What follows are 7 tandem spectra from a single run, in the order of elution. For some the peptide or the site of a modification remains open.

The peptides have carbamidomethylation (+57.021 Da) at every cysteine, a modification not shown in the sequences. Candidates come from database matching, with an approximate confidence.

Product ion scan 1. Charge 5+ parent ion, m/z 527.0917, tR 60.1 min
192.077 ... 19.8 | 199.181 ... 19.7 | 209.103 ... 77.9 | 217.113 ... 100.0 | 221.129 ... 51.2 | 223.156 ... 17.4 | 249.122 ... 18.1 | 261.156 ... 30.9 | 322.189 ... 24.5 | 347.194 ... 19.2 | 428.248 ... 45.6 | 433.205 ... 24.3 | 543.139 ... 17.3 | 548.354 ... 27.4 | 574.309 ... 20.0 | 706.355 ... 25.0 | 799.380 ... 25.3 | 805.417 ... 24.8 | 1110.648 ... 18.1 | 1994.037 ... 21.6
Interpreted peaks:
261.16: y2+ +NK
433.21: y4+ +GD
209.10: b2+ +AH
322.19: b3+ +I
548.35: b5+ +IL
Sequence: AHIILPYHIKLDQLQEASKGDNK, 0.60; anything else, 0.40

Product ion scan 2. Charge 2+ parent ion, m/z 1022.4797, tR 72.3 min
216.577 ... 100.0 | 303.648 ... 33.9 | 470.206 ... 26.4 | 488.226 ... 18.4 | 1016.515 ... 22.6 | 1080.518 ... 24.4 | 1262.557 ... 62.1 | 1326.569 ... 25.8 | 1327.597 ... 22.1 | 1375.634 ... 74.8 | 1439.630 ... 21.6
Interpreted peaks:
1080.52: y11+
1326.57: y13+ +DM
1016.52: y11-CH4SO+
Sequence: EFGATVIDMGGGQTTVASM[Oxidation]R, 0.55; anything else, 0.45

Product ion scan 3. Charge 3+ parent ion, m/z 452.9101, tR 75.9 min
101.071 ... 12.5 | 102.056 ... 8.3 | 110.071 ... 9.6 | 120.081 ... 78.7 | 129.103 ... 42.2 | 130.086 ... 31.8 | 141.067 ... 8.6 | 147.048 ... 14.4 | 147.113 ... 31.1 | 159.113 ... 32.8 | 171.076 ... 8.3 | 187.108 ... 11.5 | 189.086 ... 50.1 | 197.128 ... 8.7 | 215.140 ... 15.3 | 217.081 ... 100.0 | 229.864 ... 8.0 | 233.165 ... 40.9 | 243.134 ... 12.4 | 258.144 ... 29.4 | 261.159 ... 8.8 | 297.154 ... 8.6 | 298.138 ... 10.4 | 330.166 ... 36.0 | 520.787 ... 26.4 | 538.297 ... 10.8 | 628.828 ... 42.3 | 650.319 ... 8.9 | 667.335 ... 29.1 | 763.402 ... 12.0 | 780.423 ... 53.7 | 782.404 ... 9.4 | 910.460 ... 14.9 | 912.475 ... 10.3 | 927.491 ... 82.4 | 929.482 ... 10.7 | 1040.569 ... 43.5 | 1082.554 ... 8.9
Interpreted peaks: nothing assigned
Sequence: not identified

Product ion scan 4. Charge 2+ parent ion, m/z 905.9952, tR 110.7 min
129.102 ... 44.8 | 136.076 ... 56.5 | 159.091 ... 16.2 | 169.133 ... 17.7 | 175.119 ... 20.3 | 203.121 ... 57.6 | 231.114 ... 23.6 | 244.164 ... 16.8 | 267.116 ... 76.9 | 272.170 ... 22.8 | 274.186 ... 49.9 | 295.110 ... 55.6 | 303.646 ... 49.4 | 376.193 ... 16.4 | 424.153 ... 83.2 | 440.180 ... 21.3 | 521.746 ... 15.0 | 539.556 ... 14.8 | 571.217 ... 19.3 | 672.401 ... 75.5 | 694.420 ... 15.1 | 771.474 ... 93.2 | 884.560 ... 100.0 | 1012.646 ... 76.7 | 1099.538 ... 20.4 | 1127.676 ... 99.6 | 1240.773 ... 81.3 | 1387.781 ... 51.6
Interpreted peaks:
175.12: y1+ +R
272.17: y2+ +P
672.40: y6+
771.47: y7+ +V
884.56: y8+ +L
1012.65: y9+ +K
1127.68: y10+ +D
1240.77: y11+ +L
694.42: y12++ +F
295.11: b2+ +MY
424.15: b3+ +E
571.22: b4+ +F
267.12: a2+
440.18: int YEF
136.08: immonium Y
Sequence: MYEFLDKLVTVSLPR, 0.99
Modifications: none | Monoisotopic mass: 1809.9699 Da | Species: Streptococcus mutans

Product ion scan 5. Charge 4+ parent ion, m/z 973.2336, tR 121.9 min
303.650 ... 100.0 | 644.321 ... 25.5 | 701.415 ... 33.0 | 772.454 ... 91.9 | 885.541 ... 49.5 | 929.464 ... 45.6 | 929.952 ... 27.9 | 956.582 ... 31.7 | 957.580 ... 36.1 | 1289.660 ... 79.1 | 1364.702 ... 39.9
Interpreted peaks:
701.42: y6+
772.45: y7+ +A
885.54: y8+ +I
956.58: y9+ +A
1289.66: y12+ +SDM
1364.70: b11+
929.46: b15++
644.32: b5-NH3+
957.58: y9+ M+1
Sequence: RFM[Oxidation]LPNAEYLIHQPMGGTGGGTQQSDMAIAAEQLLK, 0.55; anything else, 0.45

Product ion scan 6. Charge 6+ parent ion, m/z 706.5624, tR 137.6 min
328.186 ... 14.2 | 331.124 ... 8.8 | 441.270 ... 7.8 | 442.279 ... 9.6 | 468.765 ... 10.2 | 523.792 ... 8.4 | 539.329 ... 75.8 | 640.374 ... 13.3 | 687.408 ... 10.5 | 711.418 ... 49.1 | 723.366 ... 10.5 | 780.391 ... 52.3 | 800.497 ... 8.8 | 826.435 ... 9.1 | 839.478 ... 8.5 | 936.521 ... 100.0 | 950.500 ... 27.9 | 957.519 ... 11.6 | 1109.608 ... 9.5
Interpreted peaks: nothing assigned
Sequence: unidentified

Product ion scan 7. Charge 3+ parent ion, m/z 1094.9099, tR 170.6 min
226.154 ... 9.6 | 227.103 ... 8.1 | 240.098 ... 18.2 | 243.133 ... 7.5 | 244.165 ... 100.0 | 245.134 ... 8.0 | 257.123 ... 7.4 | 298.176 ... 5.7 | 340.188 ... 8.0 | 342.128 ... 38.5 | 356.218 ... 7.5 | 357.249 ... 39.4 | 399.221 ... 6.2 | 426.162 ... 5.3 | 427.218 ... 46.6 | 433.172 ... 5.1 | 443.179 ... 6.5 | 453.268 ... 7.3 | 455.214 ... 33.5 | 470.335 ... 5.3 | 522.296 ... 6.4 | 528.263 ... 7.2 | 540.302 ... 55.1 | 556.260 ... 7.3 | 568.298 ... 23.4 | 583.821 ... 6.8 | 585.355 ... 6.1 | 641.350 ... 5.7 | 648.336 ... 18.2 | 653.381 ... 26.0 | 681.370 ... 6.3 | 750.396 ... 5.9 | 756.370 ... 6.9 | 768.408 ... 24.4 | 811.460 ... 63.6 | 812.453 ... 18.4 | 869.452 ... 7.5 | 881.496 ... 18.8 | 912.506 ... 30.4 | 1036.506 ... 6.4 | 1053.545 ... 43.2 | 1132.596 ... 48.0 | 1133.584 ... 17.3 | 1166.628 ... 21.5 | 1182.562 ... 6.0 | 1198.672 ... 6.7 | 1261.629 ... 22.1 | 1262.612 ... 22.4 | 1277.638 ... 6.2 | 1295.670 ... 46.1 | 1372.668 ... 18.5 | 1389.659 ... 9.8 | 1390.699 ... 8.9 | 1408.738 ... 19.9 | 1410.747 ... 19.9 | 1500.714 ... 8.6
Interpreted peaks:
244.17: y2+ +PK
357.25: y3+ +L
470.34: y4+ +I
585.36: y5+ +D
811.46: y7+ +PE
912.51: y8+ +T
1132.60: y10+ +GY
1261.63: y11+ +E
298.18: b3+ +SPL
427.22: b4+ +E
540.30: b5+ +L
653.38: b6+ +I
768.41: b7+ +D
881.50: b8+ +L
1053.55: b10+ +GD
1166.63: b11+ +I
1295.67: b12+ +E
226.15: y2-H2O+
1372.67: y12-NH3+
1500.71: y13-NH3+
522.30: b5-H2O+
750.40: b7-H2O+
399.22: a4+
227.10: int PE
243.13: int LE
245.13: int LM
257.12: int QQ
340.19: int PLE
342.13: int PED
356.22: int LEL
443.18: int TPED
453.27: int PLEL
455.21: int PEDI
568.30: int PEDIL
Sequence: SPLELIDLGDIELLMLQQEGYTPEDILPK, 0.99
Modifications: none | Monoisotopic mass: 3281.6993 Da | Species: Streptococcus mutans

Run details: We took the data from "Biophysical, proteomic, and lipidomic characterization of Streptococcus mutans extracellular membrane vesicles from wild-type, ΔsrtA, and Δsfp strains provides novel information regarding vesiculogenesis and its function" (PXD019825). This sample is of Streptococcus mutans serotype C origin. Conditions of this sample: material: cytoplasmic membrane; medium: Terleckyj defined medium; genotype: sfp deletion. The proteins were cleaved with trypsin. These spectra were measured on Q Exactive HF.